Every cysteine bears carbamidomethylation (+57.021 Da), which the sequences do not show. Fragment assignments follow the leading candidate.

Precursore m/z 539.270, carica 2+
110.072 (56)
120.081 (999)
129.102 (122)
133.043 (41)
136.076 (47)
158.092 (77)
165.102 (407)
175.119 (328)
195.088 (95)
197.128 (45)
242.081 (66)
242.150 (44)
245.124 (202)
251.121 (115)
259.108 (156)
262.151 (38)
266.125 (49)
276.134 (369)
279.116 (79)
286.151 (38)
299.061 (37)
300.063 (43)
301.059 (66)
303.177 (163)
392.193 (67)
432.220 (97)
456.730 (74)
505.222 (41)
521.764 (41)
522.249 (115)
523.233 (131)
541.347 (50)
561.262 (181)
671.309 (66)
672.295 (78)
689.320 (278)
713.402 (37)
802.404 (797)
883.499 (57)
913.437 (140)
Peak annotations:
120.081,immonium F
802.404,y6
276.134,b2
175.119,y1
689.320,y5
561.262,y4
303.177,y2
259.108,b2-NH3
913.437,y7-NH3
432.220,y3
672.295,y5-NH3
158.092,y1-NH3
456.730,y7-H2O^2
671.309,y5-H2O
242.150,internal QL
286.151,y2-NH3
Candidate: FQLQEEQR [99%]
Modified residues: none | Molecular formula: C46H72N14O16 | Monoisotopic mass: 1076.5251 Da | From protein: Uncharacterized protein C1orf185 (C1orf185, Q5T7R7) | Protein's organism: Homo sapiens | Neutral mass: 1076.525 Da | Stretches of unproven order: F1-Q2

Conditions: The sample was prepared from Homo sapiens. Sample conditions: material: ejaculated spermatozoa. Peptides were produced with trypsin as the protease. Precursor fragmentation: HCD.